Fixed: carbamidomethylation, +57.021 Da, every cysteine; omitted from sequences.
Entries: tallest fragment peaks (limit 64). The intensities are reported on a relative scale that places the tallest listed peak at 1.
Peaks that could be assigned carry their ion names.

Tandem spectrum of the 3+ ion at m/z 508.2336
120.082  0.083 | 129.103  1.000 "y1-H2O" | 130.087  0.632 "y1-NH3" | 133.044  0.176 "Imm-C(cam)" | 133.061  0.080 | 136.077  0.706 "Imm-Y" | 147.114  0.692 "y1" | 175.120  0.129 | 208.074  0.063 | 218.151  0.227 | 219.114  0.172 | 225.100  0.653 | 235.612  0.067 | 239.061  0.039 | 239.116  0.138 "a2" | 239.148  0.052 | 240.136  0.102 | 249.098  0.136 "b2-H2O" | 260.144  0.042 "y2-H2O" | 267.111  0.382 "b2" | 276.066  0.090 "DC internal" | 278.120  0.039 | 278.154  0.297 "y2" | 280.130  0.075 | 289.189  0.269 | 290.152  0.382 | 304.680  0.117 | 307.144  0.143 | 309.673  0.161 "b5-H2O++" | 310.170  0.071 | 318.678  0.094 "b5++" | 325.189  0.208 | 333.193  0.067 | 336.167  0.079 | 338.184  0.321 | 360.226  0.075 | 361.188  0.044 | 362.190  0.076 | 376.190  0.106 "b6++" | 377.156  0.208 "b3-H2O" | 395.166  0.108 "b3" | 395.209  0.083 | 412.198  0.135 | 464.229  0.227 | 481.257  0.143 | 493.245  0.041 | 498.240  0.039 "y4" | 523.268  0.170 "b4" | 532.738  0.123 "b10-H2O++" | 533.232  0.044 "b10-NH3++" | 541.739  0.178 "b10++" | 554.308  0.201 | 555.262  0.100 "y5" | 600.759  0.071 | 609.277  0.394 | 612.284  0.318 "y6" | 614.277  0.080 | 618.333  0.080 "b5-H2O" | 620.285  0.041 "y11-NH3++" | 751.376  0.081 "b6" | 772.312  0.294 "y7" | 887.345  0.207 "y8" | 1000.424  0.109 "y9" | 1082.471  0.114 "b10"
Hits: {"HEQKLDCGGGYMK": 0.99}
Formula: C63H99N19O21S2; Cleavages seen: 11 of 12; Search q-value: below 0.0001; Neutral mass: 1521.679 Da

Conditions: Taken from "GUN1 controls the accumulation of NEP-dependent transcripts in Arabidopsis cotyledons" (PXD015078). The sample under study is from Arabidopsis thaliana. Experimental condition: strain: Col-0; genotype: wild type; material: seedlings (cotyledons); treatment: lincomycin; time: 6 days after sowing; extract: soluble protein fraction. Enzymatic digestion was performed using trypsin. Tandem mass spectra were obtained on Q Exactive.